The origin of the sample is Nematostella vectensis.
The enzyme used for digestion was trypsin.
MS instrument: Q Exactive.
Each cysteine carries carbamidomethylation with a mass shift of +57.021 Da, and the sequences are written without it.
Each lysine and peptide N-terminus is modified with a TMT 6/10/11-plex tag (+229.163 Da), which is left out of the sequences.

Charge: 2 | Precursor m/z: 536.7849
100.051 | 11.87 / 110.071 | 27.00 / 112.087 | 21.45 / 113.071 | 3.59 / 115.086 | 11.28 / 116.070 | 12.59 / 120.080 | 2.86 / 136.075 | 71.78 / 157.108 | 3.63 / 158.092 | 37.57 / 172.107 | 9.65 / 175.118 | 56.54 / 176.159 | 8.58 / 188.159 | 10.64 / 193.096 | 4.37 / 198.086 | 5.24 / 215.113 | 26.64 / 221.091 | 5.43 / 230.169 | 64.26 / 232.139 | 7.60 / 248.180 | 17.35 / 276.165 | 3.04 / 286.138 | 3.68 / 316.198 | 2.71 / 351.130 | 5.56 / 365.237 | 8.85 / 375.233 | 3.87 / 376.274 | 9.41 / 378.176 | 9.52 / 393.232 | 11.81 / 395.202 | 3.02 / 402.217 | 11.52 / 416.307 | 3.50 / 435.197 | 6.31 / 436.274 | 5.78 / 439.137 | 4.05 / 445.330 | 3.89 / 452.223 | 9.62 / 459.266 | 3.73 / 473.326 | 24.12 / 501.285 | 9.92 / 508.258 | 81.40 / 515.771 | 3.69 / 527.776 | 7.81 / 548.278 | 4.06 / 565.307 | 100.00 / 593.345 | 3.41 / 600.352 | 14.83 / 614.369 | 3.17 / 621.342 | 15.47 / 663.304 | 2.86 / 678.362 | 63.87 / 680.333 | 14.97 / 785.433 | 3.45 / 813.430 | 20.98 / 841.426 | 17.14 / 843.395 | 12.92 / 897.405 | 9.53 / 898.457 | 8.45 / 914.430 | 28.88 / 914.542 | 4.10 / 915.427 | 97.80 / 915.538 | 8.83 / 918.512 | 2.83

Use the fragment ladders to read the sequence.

Precursor neutral mass is 1071.555 Da (m/z 536.7849, charge state 2+).

Take water plus a proton (19.018) as the start and read the y series from the C-terminus:
y1 175.118: +156.100 = R
y2 232.139: +57.021 = G
y3 395.202: +163.063 = Y
y4 452.223: +57.021 = G
y5 565.307: +113.084 = L/I
y6 680.333: +115.026 = D
From the final y ion to the whole peptide (MH+): 392.23 = Y with the terminal +229.16

b ladder from the N-terminus, baseline proton = 1.007:
b1 393.232: +392.225 = Y with the terminal +229.16
b2 508.258: +115.026 = D
b3 621.342: +113.084 = L/I
b4 678.362: +57.020 = G
b5 841.426: +163.064 = Y
From the last b ion up to MH+ less water: 213.13 = a gap consistent with G + R, or N + V

YDLGYGR matches; calculated mass 1071.555 Da. The steps do not tell L from I, so the letters chosen there are not shown by the ladders.

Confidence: confident, 99%
Matched peaks: 112.087 (R-NH3 immonium); 136.075 (Y immonium); 157.108 (y1-H2O); 158.092 (y1-NH3); 175.118 (y1); 193.096 (int GY-CO); 215.113 (y2-NH3); 221.091 (int GY); 230.169 (intact tag); 232.139 (y2); 286.138 (int DLG); 365.237 (a1); 378.176 (y3-NH3); 393.232 (b1); 395.202 (y3); 435.197 (y4-NH3); 452.223 (y4); 508.258 (b2); 527.776 (parent-H2O^2+); 548.278 (y5-NH3); 565.307 (y5); 593.345 (a3); 621.342 (b3); 663.304 (y6-NH3); 678.362 (b4); 680.333 (y6); 813.430 (a5); 841.426 (b5)